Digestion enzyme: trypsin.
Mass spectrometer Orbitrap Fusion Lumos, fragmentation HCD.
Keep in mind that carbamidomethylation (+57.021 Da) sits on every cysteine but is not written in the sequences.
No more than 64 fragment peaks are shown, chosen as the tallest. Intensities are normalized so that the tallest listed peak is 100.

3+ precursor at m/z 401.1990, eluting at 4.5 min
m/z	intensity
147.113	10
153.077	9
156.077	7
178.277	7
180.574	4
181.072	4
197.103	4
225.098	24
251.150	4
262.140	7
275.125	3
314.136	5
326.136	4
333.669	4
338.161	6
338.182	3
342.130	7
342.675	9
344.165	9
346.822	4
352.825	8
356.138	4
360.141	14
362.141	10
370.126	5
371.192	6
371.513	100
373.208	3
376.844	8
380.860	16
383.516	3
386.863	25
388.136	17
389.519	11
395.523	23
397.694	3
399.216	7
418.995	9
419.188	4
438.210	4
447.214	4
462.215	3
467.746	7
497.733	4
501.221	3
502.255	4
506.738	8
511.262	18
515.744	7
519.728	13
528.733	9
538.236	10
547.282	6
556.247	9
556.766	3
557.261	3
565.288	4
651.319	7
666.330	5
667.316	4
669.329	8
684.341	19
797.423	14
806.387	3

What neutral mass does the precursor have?
Applying (m/z − 1.00728) × 3 yields 1200.575 Da.

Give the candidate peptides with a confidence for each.
1. (carb)-HSHLHREDK (confidence 0.85)

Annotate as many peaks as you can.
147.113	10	y1+
153.077	9	a1+
156.077	7	?
178.277	7	?
180.574	4	?
181.072	4	b1+
197.103	4	?
225.098	24	?
251.150	4	?
262.140	7	y2+
275.125	3	?
314.136	5	?
326.136	4	?
333.669	4	y5-H2O++
338.161	6	?
338.182	3	SHL internal
342.130	7	?
342.675	9	y5++
344.165	9	?
346.822	4	?
352.825	8	?
356.138	4	?
360.141	14	?
362.141	10	?
370.126	5	?
371.192	6	?
371.513	100	?
373.208	3	?
376.844	8	?
380.860	16	?
383.516	3	?
386.863	25	?
388.136	17	?
389.519	11	?
395.523	23	precursor-NH3+++
397.694	3	b6-NH3++
399.216	7	y6++
418.995	9	?
419.188	4	?
438.210	4	?
447.214	4	?
462.215	3	b7-NH3++
467.746	7	y7++
497.733	4	?
501.221	3	?
502.255	4	y8-H2O++
506.738	8	?
511.262	18	y8++
515.744	7	?
519.728	13	b8-NH3++
528.733	9	?
538.236	10	HRED internal
547.282	6	y4+
556.247	9	?
556.766	3	?
557.261	3	?
565.288	4	?
651.319	7	?
666.330	5	y5-H2O+
667.316	4	y5-NH3+
669.329	8	?
684.341	19	y5+
797.423	14	y6+
806.387	3	?

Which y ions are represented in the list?
y1, y2, y4, y5, y6, y7 and y8.

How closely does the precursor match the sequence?
With a calculated m/z of 401.1989, the error comes to +0.3 ppm.

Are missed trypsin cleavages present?
No cut occurred after R6, so the count is 1.